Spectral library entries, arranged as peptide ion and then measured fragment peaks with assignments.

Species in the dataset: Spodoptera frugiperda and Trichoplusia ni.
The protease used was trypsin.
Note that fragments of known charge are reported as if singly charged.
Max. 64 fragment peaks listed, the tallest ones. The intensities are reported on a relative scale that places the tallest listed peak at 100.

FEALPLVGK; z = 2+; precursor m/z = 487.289
110.07 1
115.09 1
120.08 100 F immonium
129.10 5 y1-H2O
130.09 2 y1-NH3
136.08 3
147.11 4 y1
157.13 3 internal-AL-CO
175.12 3
183.15 10 internal-LP-CO
185.13 2 internal-AL
186.09 9
186.12 2 y2-H2O
201.09 2 internal-EA
204.10 2
204.13 12 y2
207.11 2
211.14 22 internal-LP
215.14 1
228.17 1
231.11 1
235.11 2
249.12 45 a2
268.17 1
277.12 33 b2
282.18 6 internal-ALP
282.22 2
303.20 21 y3
310.21 14 internal-PLV
324.23 2 internal-LPL
348.16 13 b3
367.23 3 internal-PLVG
367.27 2
381.25 4
385.24 2
393.21 1
395.26 6 internal-ALPL
416.29 3 y4
423.30 1 internal-LPLV
466.34 2
494.33 2
495.33 3
506.29 1
513.34 43 y5
626.42 4 y6
627.38 3
697.46 13 y7
808.49 2 y8-H2O
826.50 4 y8
Confidence: very high, 99%

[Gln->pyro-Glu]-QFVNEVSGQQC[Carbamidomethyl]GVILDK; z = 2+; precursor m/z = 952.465
110.07 7
120.08 13 F immonium
129.10 18 y1-H2O
130.09 14 y1-NH3
136.08 7
147.11 28 y1
169.10 7
175.12 12
190.05 9
199.18 5
200.14 4
201.12 7 internal-EV-CO
207.11 4
214.12 28 internal-VN
216.10 10 internal-NE-CO
226.08 27 internal-NE-H2O
226.12 8
228.13 5
229.12 5 internal-EV
244.09 64 internal-NE
244.13 6 y2-H2O
262.14 51 y2
272.17 6
273.12 6 internal-SGQ
298.14 12
317.13 10 internal-C[Carbamidomethyl]GV
325.15 5 internal-VNE-H2O
326.13 10
330.18 12 a3
343.16 32 internal-VNE
358.18 24 b3
375.22 45 y3
397.21 4
400.17 5
401.18 5 internal-SGQQ
402.18 10
427.20 9
428.16 8
430.21 5
472.22 32 b4
488.31 39 y4
547.18 5
584.24 6
601.26 100 b5
617.34 4
618.22 5
644.40 13 y6
655.30 5
699.29 5
717.30 12
732.36 5
743.35 4
804.43 15 y7
813.37 4
830.39 5
915.47 8 y8-NH3
932.48 11 y8
943.46 6 p-H2O++
978.50 6
1117.57 24 y10
1164.57 6
1204.60 57 y11
1303.67 8 y12
1902.94 21
Confidence: very high, 99%

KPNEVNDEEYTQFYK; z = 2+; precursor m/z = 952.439
120.08 54 F immonium
129.10 82 y1-H2O
130.09 35 y1-NH3
136.08 100 Y immonium
147.11 67 y1
165.14 7
208.14 12 b2-H2O
209.13 14 b2-NH3
212.10 34 internal-PN
225.17 25
226.15 34 b2
230.11 23 internal-TQ
244.09 12 internal-NE
247.11 9 internal-YT-H2O
265.12 8 internal-YT
283.14 20
292.17 14 y2-H2O
310.18 91 y2
322.19 16 b3-H2O
323.17 7 b3-NH3
340.20 7 b3
341.15 48 internal-PNE
343.16 9 internal-NEV
377.18 9 internal-TQF
440.22 19 y3-NH3
452.22 8 b4-NH3
457.25 57 y3
469.24 11 b4
488.16 9 internal-NDEE
540.31 8
568.30 24
585.30 20 y4
669.28 10 internal-PNEVND
682.35 7 b6
686.35 31 y5
797.38 21 b7
849.41 22 y6
926.42 11 b8
927.39 12
978.46 13 y7
1038.44 17 b9-NH3
1055.46 63 b9
1107.50 22 y8
1201.50 7 b10-NH3
1218.53 32 b10
1222.52 17 y9
1284.54 14
1301.56 26
1301.57 14 b11-H2O
1319.57 33
1319.58 18 b11
1336.57 44 y10
1429.63 11 b12-H2O
1435.64 20 y11
1447.63 25 b12
1564.68 18 y12
1594.70 14 b13
1661.70 7 y13-NH3
1678.73 11 y13
1775.76 15
1775.78 16 y14
1868.83 10
1885.85 42
1903.87 92 p
Confidence: very high, 99%

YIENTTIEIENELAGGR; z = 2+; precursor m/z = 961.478
110.07 7
120.08 20
129.10 8
136.08 99 Y immonium
141.10 7
147.11 9
169.10 16
171.11 12
175.12 16 y1
183.11 8
183.15 8
193.10 6
200.14 17
212.10 8
216.10 14 internal-NT
219.11 9
221.09 7
226.08 9 internal-EN-H2O
228.13 12
240.13 29
242.15 12 internal-LAG
243.13 11 internal-IE
244.09 11 internal-EN
248.16 7
249.16 97 a2
277.15 38 b2
278.11 14
289.16 22 y3
299.14 8
311.21 11
318.18 13
327.13 15 internal-ENT-H2O
335.14 12
335.19 10
339.20 14
341.22 7
345.14 7 internal-ENT
357.18 9 internal-IEN
360.20 22 y4
392.16 6
403.20 7
406.23 9
410.17 9
410.24 12
428.17 11
473.28 18 y5
528.25 8
557.32 11
602.33 7 y6
716.37 31 y7
845.41 46 y8
958.49 53 y9
1069.53 12 y10-H2O
1070.52 9 y10-NH3
1087.54 100 y10
1200.62 60 y11
1301.67 55 y12
1402.72 22 y13
1499.74 9 y14-NH3
1516.76 21 y14
1627.79 11 y15-H2O
1645.80 18 y15
1710.79 16
1774.79 7
Confidence: very high, 99%